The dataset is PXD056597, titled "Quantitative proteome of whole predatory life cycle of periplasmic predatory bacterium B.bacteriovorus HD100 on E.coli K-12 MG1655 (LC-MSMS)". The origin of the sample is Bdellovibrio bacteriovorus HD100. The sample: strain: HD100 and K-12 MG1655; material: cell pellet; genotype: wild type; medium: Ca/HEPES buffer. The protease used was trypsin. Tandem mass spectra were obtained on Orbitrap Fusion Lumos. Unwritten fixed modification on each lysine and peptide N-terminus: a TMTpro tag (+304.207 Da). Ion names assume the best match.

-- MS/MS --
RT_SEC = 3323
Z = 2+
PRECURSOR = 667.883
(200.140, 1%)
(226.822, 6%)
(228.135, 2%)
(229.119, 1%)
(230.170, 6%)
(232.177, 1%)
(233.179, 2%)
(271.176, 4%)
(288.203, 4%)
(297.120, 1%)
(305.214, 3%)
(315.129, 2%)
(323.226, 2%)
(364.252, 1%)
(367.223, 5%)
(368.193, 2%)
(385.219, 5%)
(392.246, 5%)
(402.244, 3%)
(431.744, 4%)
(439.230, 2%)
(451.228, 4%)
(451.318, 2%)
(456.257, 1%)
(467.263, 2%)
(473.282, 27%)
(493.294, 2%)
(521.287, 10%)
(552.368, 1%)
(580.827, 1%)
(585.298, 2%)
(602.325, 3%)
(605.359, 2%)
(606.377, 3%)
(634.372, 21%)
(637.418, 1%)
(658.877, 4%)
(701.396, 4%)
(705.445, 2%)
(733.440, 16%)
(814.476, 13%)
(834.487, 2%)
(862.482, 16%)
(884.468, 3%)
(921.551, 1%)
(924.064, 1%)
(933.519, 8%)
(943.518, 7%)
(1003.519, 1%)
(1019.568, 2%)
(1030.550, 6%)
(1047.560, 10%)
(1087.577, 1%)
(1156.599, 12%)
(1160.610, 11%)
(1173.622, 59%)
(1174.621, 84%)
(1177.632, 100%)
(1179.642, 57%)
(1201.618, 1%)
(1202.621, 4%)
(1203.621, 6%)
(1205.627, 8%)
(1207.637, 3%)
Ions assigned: {"288.203": "y2 +LR", "402.244": "y3 +N", "473.282": "y4 +A", "602.325": "y5 +E", "701.396": "y6 +V", "814.476": "y7 +L", "943.518": "y8 +E", "392.246": "b1 +S", "521.287": "b2 +E", "634.372": "b3 +L", "733.440": "b4 +V", "862.482": "b5 +E", "933.519": "b6 +A", "1047.560": "b7 +N", "271.176": "y2-NH3", "385.219": "y3-NH3", "456.257": "y4-NH3", "585.298": "y5-NH3", "364.252": "a1", "493.294": "a2", "606.377": "a3", "705.445": "a4", "834.487": "a5", "1019.568": "a7", "658.877": "precursor-H2O^2", "297.120": "int. EAN-H2O", "315.129": "int. EAN", "305.214": "whole tag"}
Assignment: SELVEANLR
Certainty: 0.99
Modifications: only the fixed ones; Molecular formula: C51[13C]7H100N14[15N]2O19; Calculated mass: 1333.7526 Da; Cleavages seen: 7 of 8; From protein: RNA polymerase sigma factor SigA (rpoD, Q6MR57); Taxon: Bdellovibrio bacteriovorus; Observed mass: 1333.751 Da